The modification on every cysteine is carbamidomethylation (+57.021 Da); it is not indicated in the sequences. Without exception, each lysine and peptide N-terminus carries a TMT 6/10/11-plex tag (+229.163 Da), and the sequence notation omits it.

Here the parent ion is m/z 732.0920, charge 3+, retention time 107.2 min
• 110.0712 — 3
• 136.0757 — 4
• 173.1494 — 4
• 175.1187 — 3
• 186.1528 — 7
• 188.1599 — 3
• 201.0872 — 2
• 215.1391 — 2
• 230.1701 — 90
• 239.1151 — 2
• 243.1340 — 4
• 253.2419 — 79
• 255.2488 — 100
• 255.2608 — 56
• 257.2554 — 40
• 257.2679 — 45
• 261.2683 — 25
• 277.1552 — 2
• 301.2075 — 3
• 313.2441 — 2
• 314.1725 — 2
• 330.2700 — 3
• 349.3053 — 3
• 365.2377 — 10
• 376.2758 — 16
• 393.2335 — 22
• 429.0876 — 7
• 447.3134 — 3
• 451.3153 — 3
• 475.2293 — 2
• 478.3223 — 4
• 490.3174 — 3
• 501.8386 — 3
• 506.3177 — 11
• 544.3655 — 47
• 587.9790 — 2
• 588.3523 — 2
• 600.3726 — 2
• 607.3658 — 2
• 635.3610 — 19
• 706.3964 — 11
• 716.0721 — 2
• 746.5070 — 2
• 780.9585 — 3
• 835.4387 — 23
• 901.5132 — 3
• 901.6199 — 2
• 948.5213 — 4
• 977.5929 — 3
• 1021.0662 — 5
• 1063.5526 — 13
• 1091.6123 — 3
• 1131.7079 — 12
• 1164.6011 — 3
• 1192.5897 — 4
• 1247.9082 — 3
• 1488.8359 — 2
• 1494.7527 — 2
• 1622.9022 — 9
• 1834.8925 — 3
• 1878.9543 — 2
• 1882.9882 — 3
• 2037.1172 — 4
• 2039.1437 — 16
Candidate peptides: {"YLEAELDETKPAK": "secure, 99%"}
Formula: C91[13C]12H167N18[15N]3O30
Calculated mass: 2193.2501 Da
Order not shown by the fragments: none
Marked peaks: immonium Y (136.0757); cleaved tag (230.1701); int(LEA) (314.1725); a1 (365.2377); y1 (376.2758); b1 (393.2335); y2 (447.3134); y4++ (451.3153); a2 (478.3223); y5++ (501.8386); b2 (506.3177); y3 (544.3655); int(ETK) (588.3523); a3 (607.3658); b3 (635.3610); b4 (706.3964); b5 (835.4387); y12++ (901.5132); y4 (901.6199); b6 (948.5213); b7 (1063.5526); y6 (1131.7079); a8 (1164.6011); b8 (1192.5897)

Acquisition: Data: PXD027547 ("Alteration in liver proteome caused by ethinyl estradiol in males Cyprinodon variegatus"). Sample organism: Cyprinodon variegatus. Liver proteins extracted in urea/thiourea/CHAPS by sonication, acetone precipitated, trypsin digested, TMT10-plex labelled, pooled, high-pH reversed-phase fractionated into 8 fractions; nanoLC (EASY-nLC) ESI-MS/MS on LTQ Orbitrap Elite. Sample conditions: run type: fraction series; material: liver; sex: male; TMT mix: 5 ethinyl estradiol 100 ng/L pools and 5 solvent control (DMSO) pools; time: 7 days exposure. Cleaved with trypsin. Spectra from LTQ Orbitrap Elite.